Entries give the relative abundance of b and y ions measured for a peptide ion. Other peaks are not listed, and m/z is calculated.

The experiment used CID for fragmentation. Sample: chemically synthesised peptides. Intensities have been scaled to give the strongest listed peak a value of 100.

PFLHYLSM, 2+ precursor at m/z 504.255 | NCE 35
(495.271, 100) (b(4))
(429.729, 38) (b(7)++)
(771.419, 33) (b(6))
(237.090, 22) (y(2))
(858.451, 21) (b(7))
(658.335, 9) (b(5))
(386.213, 7) (b(6)++)
(150.058, 6) (y(1))
(329.671, 6) (b(5)++)
(763.381, 6) (y(6))
(245.128, 5) (b(2))
(513.238, 4) (y(4))
(650.297, 4) (y(5))
(382.194, 3) (y(6)++)
(350.174, 2) (y(3))
(358.213, 2) (b(3))
(910.449, 2) (y(7))
(455.728, 1) (y(7)++)

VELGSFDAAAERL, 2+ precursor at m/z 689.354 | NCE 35
(575.299, 100) (y(11)++)
(623.807, 58) (b(12)++)
(1036.506, 44) (y(10))
(488.283, 34) (y(4))
(1149.590, 33) (y(11))
(745.384, 30) (y(7))
(892.452, 28) (y(8))
(559.320, 20) (y(5))
(630.357, 20) (y(6))
(979.484, 16) (y(9))
(229.118, 14) (b(2))
(417.246, 14) (y(3))
(890.425, 13) (b(9))
(748.351, 9) (b(7))
(633.324, 8) (b(6))
(819.388, 8) (b(8))
(1090.505, 8) (b(11))
(288.203, 7) (y(2))
(342.202, 7) (b(3))
(639.820, 7) (y(12)++)
(961.463, 7) (b(10))
(486.256, 4) (b(5))
(399.224, 3) (b(4))

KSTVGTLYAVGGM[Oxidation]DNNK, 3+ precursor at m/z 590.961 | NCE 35
(751.304, 100) (y(7))
(921.409, 44) (y(9))
(510.790, 39) (b(10)++)
(694.282, 37) (y(6))
(461.256, 32) (b(9)++)
(425.690, 28) (y(8)++)
(539.301, 27) (b(11)++)
(850.372, 23) (y(8))
(376.156, 21) (y(7)++)
(812.885, 19) (b(16)++)
(1020.572, 15) (b(10))
(755.864, 10) (b(15)++)
(490.226, 7) (y(4))
(687.404, 7) (b(7))
(347.645, 6) (y(6)++)
(542.740, 6) (y(10)++)
(637.261, 5) (y(5))
(698.842, 5) (b(14)++)
(567.811, 4) (b(12)++)
(574.320, 4) (b(6))
(375.199, 3) (y(3))
(416.250, 3) (b(4))
(1077.594, 3) (b(11))
(261.156, 2) (y(2))
(319.134, 2) (y(5)++)
(473.272, 2) (b(5))
(641.329, 2) (b(13)++)
(678.317, 2) (y(13)++)
(821.891, 2) (y(16)++)

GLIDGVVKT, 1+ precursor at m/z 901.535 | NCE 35
(654.382, 100) (b(7))
(555.314, 84) (b(6))
(503.319, 64) (y(5))
(782.477, 38) (b(8))
(618.346, 32) (y(6))
(347.229, 17) (y(3))
(399.224, 17) (b(4))
(731.430, 13) (y(7))
(456.245, 6) (b(5))
(446.297, 3) (y(4))
(284.197, 2) (b(3))

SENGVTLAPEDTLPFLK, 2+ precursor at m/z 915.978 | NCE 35
(1059.572, 100) (y(9))
(1130.609, 54) (y(10))
(1344.741, 28) (y(12))
(772.384, 20) (b(8))
(504.318, 18) (y(4))
(1243.693, 10) (y(11))
(1327.638, 9) (b(13))
(701.346, 6) (b(7))
(487.215, 4) (b(5))
(807.940, 3) (y(15)++)
(588.262, 2) (b(6))
(617.402, 2) (y(5))
(718.450, 2) (y(6))
(1113.506, 2) (b(11))
(1684.843, 2) (b(16))
(833.477, 1) (y(7))
(872.462, 1) (y(16)++)